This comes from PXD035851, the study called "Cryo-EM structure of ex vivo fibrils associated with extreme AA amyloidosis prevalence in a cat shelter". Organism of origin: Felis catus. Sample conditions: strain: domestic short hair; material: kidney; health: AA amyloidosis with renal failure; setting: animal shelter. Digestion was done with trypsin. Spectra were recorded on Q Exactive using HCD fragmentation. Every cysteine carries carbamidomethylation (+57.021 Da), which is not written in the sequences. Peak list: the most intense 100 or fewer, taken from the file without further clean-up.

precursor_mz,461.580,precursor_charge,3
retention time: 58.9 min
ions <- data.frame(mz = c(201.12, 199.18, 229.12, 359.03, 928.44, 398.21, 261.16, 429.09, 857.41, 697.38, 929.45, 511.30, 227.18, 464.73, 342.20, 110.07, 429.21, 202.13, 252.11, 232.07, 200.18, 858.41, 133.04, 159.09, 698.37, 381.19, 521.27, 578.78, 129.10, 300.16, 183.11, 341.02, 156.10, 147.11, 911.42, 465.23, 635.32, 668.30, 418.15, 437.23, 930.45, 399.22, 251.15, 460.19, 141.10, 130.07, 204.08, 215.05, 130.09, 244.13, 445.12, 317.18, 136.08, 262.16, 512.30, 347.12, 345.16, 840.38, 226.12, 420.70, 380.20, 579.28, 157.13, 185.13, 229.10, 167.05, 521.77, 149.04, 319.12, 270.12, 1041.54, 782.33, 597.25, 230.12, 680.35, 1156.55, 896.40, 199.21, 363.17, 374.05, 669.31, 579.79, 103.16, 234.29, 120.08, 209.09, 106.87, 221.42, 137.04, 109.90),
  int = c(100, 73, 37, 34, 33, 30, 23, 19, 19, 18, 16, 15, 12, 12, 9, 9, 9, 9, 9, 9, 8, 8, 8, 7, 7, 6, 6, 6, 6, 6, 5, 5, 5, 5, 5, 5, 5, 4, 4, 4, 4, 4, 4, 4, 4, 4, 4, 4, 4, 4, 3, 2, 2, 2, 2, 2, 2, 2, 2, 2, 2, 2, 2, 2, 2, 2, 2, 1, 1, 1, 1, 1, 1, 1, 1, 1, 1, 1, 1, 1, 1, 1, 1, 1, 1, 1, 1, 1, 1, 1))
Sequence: LLDIACWLHNK (99%)
Molecular formula: C63H99N17O16S; Theoretical neutral mass: 1381.7176 Da; Share of listed intensity explained: 82%; Bonds covered: 10 of 10; Order taken from the database: none
Peaks accounted for:
110.07	H immonium
129.10	y1-H2O
130.09	y1-NH3
133.04	C(cam) immonium
147.11	y1
157.13	internal IA-CO
159.09	W immonium
185.13	internal IA
199.18	a2
200.18	a2 iso1
201.12	internal LD-CO
202.13	internal LD-CO iso1
204.08	internal AC-CO
227.18	b2
229.12	internal LD
230.12	internal LD iso1
232.07	internal AC
244.13	y2-NH3
251.15	internal LH
252.11	internal HN
261.16	y2
262.16	y2 iso1
300.16	internal DIA
319.12	internal CW-CO
342.20	b3
345.16	internal IAC
347.12	internal CW
380.20	y3-H2O
381.19	y3-NH3
398.21	y3
399.22	y3 iso1
418.15	internal ACW
420.70	y6-NH3++
429.21	y6++
437.23	internal WLH
464.73	y7++
465.23	y7++ iso1
511.30	y4
512.30	y4 iso1
521.27	y8++
521.77	y8++ iso1
578.78	y9++
579.28	y9++ iso1
579.79	y9++ iso2
635.32	y10++
680.35	y5-NH3
697.38	y5
840.38	y6-NH3
857.41	y6
858.41	y6 iso1
911.42	y7-NH3
928.44	y7
929.45	y7 iso1
930.45	y7 iso2
1156.55	y9